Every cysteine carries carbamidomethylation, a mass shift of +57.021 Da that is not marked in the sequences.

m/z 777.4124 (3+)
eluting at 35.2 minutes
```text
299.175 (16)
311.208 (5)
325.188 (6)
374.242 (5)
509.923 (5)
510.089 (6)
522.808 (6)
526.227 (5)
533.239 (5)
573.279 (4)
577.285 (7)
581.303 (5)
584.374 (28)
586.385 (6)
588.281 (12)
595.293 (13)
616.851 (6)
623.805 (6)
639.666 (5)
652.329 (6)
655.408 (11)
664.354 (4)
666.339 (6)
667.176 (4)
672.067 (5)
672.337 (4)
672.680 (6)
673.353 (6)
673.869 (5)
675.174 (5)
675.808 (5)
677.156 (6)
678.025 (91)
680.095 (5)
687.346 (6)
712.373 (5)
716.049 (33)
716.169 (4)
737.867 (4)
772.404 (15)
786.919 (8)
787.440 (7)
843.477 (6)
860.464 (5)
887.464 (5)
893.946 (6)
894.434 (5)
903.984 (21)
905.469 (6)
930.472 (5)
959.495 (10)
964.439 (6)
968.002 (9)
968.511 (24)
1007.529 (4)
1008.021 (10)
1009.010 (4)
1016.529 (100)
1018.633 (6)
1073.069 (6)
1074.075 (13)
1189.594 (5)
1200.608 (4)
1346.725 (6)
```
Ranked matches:
1. ANLPQSFQVDTSKAGMAPLQVK	confident
PTMs: none; Elemental formula: C102H168N28O32S; Calculated mass: 2329.2100 Da; Matched intensity: 54%; Bond coverage: 11 of 21; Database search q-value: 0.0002; Observed mass: 2329.215 Da; Residues whose order the peaks leave open: A1-N2, Q8-V9, D10-A14, G15-M16, P18-L19, Q20-K22
Annotation:
m/z 299.175: b3
m/z 325.188: int NLP
m/z 374.242: y3
m/z 584.374: y5
m/z 588.281: int PQSFQ
m/z 655.408: y6
m/z 664.354: y13-18^2
m/z 673.353: y13^2
m/z 678.025: y19^3
m/z 687.346: int PQSFQV
m/z 786.919: y15^2
m/z 843.477: y8
m/z 860.464: y16^2
m/z 903.984: y17^2
m/z 959.495: y18-17^2
m/z 968.002: y18^2
m/z 1007.529: y19-18^2
m/z 1008.021: y19-17^2
m/z 1016.529: y19^2
m/z 1073.069: y20^2

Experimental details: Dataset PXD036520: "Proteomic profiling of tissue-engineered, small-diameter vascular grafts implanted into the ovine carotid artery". The sample comes from Ovis aries. Protease used: trypsin. MS/MS acquired on timsTOF Pro.